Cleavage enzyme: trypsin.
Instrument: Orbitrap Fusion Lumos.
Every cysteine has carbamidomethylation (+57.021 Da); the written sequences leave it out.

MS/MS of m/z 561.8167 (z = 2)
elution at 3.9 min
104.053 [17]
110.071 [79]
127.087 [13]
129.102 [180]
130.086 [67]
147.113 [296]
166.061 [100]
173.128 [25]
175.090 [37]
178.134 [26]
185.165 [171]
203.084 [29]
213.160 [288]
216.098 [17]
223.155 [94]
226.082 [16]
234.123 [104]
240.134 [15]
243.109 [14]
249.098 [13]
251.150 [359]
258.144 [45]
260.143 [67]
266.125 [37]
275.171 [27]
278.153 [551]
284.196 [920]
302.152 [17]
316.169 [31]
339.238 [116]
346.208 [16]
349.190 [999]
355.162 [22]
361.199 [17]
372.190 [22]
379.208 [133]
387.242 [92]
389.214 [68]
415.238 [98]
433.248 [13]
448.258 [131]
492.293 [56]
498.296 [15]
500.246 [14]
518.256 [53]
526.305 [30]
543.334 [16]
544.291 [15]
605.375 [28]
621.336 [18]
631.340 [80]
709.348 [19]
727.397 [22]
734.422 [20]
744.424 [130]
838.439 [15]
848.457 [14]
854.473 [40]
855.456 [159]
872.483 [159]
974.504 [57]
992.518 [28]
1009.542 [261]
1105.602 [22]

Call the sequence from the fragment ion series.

For precursor m/z 561.8167 and charge 2+: neutral mass 1121.619 Da.

For the y series, read from the C-terminus and start from water plus a proton (19.018):
y1 147.113: +128.095 = K
y2 275.171: +128.058 = Q
y3 389.214: +114.043 = N
y4 518.256: +129.042 = E
y5 631.340: +113.084 = L/I
y6 744.424: +113.084 = L/I
y7 872.483: +128.059 = Q
y8 1009.542: +137.059 = H
From the final y ion to the full peptide (MH+): 113.08 = L/I

Reading from the N-terminal end, the b series starts at a proton (1.007):
b2 251.150: +250.143 = perhaps H + L/I (order unknown)
b3 379.208: +128.058 = Q
b4 492.293: +113.085 = L/I
b5 605.375: +113.082 = L/I
b6 734.422: +129.047 = E
b7 848.457: +114.035 = N
Between the last b ion and the whole peptide (MH+ - H2O): 256.16 = perhaps K + Q (order unknown)

Matched peptide: LHQLLENQK. Calculated mass: 1121.619 Da. Telling L from I takes more than these masses.

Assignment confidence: confident
Peaks accounted for: 110.071 -> imm(H), 129.102 -> y1-H2O, 130.086 -> y1-NH3, 147.113 -> y1, 223.155 -> a2, 251.150 -> b2, 258.144 -> y2-NH3, 275.171 -> y2, 361.199 -> b3-H2O, 372.190 -> y3-NH3, 379.208 -> b3, 389.214 -> y3, 492.293 -> b4, 500.246 -> y4-H2O, 518.256 -> y4, 605.375 -> b5, 631.340 -> y5, 727.397 -> y6-NH3, 734.422 -> b6, 744.424 -> y6, 848.457 -> b7, 854.473 -> y7-H2O, 855.456 -> y7-NH3, 872.483 -> y7, 992.518 -> y8-NH3, 1009.542 -> y8